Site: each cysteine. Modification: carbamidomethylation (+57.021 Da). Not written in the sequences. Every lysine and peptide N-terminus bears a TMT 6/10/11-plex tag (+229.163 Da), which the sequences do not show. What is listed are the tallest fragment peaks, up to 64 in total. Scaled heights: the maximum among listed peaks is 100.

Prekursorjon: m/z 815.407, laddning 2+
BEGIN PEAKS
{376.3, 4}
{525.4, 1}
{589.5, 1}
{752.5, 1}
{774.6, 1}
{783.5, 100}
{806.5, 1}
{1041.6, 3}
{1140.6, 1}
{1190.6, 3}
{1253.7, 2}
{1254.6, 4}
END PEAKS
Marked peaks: 376.3 [y1] | 589.5 [b3] | 752.5 [y4] | 1041.6 [y6] | 1140.6 [y7] | 1253.7 [y8] | 1254.6 [b8]
Leading candidate: M(ox)LVCETCDK (90%)
Modifications: oxidation on M1
Calculated monoisotopic mass: 1628.7978 Da
Bonds covered: 5 of 8
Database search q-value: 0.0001
Species: Homo sapiens
Measured neutral mass: 1628.799 Da
Stretches of unproven order: C4-E5, T6-D8

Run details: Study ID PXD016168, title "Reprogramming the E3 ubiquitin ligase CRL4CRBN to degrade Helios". The specimen is from Homo sapiens. Sample conditions: run type: fraction series; strain: Jurkat; material: cells; health: T-cell acute lymphoblastic leukemia cell line; time: 4 hours; tmt channels: vehicle (DMSO) x3, ALV1 1 µM, ALV2 1 µM; fraction: 8. Enzyme used for proteolysis: trypsin. For these measurements the instrument was Orbitrap Fusion Lumos and fragmentation was done by CID. Fragments were measured at unit resolution, so match them within 0.5 m/z.